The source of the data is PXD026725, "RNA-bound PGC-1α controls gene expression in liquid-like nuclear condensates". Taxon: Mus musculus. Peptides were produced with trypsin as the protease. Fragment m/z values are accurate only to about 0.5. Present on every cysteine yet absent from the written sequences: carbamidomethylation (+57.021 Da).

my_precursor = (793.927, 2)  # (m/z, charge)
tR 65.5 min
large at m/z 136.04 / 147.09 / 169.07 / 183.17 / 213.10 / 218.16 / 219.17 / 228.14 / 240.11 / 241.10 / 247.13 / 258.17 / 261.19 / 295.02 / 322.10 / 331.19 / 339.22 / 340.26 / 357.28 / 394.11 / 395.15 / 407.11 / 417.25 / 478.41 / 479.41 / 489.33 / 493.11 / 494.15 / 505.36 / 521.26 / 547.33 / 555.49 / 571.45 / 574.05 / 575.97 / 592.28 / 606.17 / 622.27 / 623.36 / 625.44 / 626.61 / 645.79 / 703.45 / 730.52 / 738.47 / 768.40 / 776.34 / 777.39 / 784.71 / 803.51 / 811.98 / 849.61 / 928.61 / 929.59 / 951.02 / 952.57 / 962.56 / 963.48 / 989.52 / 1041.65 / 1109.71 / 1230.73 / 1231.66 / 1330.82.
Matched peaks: [(147.09, "y(1)"), (218.16, "y(2)"), (331.19, "y(3)"), (478.41, "y(4)"), (625.44, "y(5)"), (738.47, "y(6)"), (952.57, "y(8)"), (1230.73, "y(10)"), (258.17, "b(2)"), (357.28, "b(3)"), (962.56, "b(8)"), (1109.71, "b(9)"), (339.22, "b(3)-H2O"), (136.04, "immonium Y"), (1231.66, "y(10) 13C")]
Possible peptides:
  KEVYDDVLFFLAK - 99%
Modified residues: none; Elemental formula: C77H115N15O21; Calculated mass: 1585.8392 Da; Bond coverage: 9 of 12; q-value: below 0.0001; Protein match: Pre-mRNA-processing factor 40 homolog B (Prpf40b, Q80W14); Taxon: Mus musculus; Observed mass: 1585.839 Da; Order not shown by the fragments: K1-E2, Y4-D5, D6-V7